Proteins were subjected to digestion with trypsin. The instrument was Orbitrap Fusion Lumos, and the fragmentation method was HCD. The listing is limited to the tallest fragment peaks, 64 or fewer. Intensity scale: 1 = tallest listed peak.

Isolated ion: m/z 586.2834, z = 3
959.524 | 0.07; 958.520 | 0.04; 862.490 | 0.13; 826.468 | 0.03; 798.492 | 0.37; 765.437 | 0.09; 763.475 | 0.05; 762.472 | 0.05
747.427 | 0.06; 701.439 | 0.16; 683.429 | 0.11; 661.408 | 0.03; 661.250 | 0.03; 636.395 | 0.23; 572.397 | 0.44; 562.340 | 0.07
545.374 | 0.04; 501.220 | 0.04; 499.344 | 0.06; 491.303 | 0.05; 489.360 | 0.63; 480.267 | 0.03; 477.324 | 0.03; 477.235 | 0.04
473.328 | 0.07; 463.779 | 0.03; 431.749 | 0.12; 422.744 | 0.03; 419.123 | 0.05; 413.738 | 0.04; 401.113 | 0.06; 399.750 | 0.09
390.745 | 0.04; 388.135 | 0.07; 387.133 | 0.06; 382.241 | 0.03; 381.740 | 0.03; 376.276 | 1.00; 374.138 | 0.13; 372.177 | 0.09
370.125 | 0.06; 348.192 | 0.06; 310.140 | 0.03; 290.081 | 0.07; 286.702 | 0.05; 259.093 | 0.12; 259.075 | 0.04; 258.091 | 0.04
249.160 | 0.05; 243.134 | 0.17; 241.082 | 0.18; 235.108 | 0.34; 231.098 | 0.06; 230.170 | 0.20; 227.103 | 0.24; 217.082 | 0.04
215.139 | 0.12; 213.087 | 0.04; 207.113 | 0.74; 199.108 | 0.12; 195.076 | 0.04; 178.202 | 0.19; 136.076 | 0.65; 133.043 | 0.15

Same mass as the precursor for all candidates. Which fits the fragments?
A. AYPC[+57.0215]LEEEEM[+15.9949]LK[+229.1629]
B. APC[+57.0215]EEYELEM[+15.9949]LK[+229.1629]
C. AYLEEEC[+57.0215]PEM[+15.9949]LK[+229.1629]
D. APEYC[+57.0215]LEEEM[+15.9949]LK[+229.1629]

It is C, AYLEEEC[+57.0215]PEM[+15.9949]LK[+229.1629]. How many b and y ions match? 5 for A, 4 for B, 9 for C and 4 for D.

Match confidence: 0.99
Annotation:
376.276 → y1
207.113 → a2
136.076 → immonium Y
489.360 → y2
572.397 → y3-CH4SO
798.492 → y5-CH4SO
235.108 → b2
227.103 → internal-PE
636.395 → y3
230.170 → cleaved tag
241.082 → internal-EE-H2O
243.134 → internal-LE
701.439 → y4-CH4SO
133.043 → immonium C(cam)
374.138 → internal-PEM[+15.9949]
862.490 → y5
215.139 → internal-LE-CO
199.108 → internal-PE-CO
259.093 → internal-EE
431.749 → y5^2+
399.750 → y5-CH4SO^2+
372.177 → internal-LEE
765.437 → y4
290.081 → internal-EC[+57.0215]
388.135 → internal-EEE
387.133 → internal-EC[+57.0215]P
401.113 → internal-EEC[+57.0215]-H2O
231.098 → internal-EE-CO
747.427 → y4-H2O
370.125 → internal-EEE-H2O
348.192 → b3
419.123 → internal-EEC[+57.0215]
501.220 → internal-LEEE
477.235 → b4
258.091 → internal-C[+57.0215]P
958.520 → y6-CH4SO
422.744 → y5-H2O^2+